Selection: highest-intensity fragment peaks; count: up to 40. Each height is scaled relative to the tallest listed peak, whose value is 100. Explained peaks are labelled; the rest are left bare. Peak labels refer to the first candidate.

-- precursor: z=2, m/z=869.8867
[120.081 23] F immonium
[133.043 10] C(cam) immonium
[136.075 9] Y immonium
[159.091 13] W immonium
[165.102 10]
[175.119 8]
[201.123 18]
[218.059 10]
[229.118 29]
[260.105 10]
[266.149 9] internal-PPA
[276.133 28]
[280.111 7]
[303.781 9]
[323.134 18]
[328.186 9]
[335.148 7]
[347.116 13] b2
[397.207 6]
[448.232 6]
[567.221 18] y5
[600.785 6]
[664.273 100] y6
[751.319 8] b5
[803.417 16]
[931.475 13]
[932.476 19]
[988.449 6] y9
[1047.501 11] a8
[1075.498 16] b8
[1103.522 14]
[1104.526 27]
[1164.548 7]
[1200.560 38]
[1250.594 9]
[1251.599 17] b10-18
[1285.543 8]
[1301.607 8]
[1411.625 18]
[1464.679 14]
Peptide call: WC[+57.0215]FKEPNLPPAGC[+57.0215]Y
ID confidence: 0.75
Measured neutral mass: 1737.759 Da

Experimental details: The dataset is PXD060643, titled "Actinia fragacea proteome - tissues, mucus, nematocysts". Sample from Actinia fragacea. Protease used: trypsin. What were the spectra measured on? Q Exactive HF.